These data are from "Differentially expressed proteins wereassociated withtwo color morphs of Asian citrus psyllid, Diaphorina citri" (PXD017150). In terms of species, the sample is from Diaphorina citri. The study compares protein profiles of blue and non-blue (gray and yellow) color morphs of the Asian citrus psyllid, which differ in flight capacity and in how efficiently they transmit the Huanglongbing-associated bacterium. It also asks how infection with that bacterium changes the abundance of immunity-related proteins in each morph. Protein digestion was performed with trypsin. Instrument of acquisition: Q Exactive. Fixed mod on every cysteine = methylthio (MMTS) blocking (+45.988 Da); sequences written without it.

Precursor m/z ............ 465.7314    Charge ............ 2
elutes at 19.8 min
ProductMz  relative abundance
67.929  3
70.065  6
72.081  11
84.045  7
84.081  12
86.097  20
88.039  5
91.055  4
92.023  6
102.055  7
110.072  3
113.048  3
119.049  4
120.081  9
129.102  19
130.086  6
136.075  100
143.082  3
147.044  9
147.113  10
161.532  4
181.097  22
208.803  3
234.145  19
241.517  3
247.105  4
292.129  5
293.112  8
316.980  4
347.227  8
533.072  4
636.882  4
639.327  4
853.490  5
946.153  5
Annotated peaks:
147.113	y1 +K
234.145	y2 +S
347.227	y3 +I
639.327	y5 +YE
292.129	b2 +YQ
129.102	y1-H2O
130.086	y1-NH3
293.112	YE internal
84.045	immonium E-H2O
84.081	immonium K-NH3
86.097	immonium L/I
102.055	immonium E
136.075	immonium Y
Match: YQYEISK (strong)
PTMs: none
Matched intensity: 65%
Cleavages seen: 4 of 6
From protein: Regulator of microtubule dynamics protein 1 (LOC103509011, A0A1S4EBN0)
Taxon: Diaphorina citri